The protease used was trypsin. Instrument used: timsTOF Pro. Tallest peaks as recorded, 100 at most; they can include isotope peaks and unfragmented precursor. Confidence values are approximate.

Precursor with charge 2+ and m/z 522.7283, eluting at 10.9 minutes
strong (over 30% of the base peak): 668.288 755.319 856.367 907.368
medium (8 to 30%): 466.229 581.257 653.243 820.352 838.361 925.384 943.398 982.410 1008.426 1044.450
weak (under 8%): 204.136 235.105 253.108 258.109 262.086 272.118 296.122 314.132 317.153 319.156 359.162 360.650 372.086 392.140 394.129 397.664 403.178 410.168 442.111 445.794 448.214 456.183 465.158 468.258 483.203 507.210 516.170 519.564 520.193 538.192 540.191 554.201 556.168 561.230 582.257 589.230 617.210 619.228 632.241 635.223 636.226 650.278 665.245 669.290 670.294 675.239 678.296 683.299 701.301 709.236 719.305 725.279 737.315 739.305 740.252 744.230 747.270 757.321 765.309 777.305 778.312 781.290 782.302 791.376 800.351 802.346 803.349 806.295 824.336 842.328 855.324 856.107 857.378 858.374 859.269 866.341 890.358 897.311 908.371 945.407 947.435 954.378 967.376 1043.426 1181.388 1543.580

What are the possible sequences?
1. TSTSSDFDGK (confidence 99%)

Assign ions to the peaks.
y2	204.14
y4-H2O	448.21
int SDFD	465.16
y4	466.23
y5	581.26
y5 iso1	582.26
y6-H2O	650.28
y6	668.29
y6 iso1	669.29
y7-H2O	737.32
y7	755.32
y8-H2O	838.36
y8	856.37
y8 iso1	857.38
y9-H2O	925.38
y9	943.40
p	1044.45